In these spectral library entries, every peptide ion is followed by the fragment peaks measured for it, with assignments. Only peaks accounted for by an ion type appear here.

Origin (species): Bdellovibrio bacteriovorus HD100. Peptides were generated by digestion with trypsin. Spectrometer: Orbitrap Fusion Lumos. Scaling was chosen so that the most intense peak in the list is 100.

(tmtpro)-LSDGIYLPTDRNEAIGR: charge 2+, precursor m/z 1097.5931
175.119[3] = y1
305.215[3] = intact tag
390.304[3] = a1
416.261[12] = y4
418.298[10] = b1
505.331[5] = b2
620.355[23] = b3
659.346[8] = y6
778.911[5] = y14-H2O++
787.916[100] = y14++
790.460[10] = b5
798.420[7] = y7-NH3
815.447[26] = y7
953.529[11] = b6
1066.609[12] = b7
1088.587[33] = precursor-H2O++
1089.081[71] = precursor-NH3++
1111.548[8] = y10-NH3
1361.712[3] = b10-H2O
1379.735[8] = b10
1556.813[3] = y14-H2O
1557.802[5] = y14-NH3
1574.822[12] = y14
1778.916[4] = b13
2020.054[4] = b16
ID confidence: very high

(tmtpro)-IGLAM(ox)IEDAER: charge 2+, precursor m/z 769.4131
175.119[5] = y1
287.133[1] = y2-NH3
305.215[3] = intact tag
375.198[15] = y3
390.302[6] = a1
418.298[11] = b1
475.318[3] = b2
490.225[3] = y4
560.410[2] = a3
588.400[4] = b3
659.438[6] = b4
737.414[100] = precursor-CH4SO++
742.477[4] = b5-CH4SO
760.399[3] = precursor-H2O++
806.473[2] = b5
815.385[2] = y7-CH4SO
886.422[3] = y8-CH4SO
1056.531[11] = y10-CH4SO
1099.630[4] = b8-CH4SO
1120.530[1] = y10
1163.632[2] = b8
ID confidence: very high